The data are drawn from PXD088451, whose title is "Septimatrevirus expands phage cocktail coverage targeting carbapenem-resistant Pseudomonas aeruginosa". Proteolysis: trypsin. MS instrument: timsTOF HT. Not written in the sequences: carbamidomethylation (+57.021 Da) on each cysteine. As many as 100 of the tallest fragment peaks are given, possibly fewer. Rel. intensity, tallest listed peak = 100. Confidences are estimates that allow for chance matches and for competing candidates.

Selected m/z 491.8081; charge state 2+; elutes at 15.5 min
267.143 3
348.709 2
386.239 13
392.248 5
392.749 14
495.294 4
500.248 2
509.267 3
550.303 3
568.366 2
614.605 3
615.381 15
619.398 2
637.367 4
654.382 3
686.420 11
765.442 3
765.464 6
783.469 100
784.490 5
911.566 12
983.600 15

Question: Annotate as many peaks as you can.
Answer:
- 386.239: y4+
- 615.381: y6+ +TK
- 686.420: y7+ +A
- 783.469: y8+ +P
- 911.566: y9+ +K
- 765.464: b8+
- 495.294: internal PATKP

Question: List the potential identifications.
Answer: AKPATKPAAK
Confidence: secure
Also possible: none found

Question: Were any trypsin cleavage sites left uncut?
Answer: Zero.

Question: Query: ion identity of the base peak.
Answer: That's y8+ at m/z 783.469, in other words the last 8 residues (PATKPAAK), charge 1+.

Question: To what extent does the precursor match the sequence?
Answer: Theoretical m/z 491.8058; mass error +4.6 ppm.

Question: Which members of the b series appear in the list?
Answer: b8.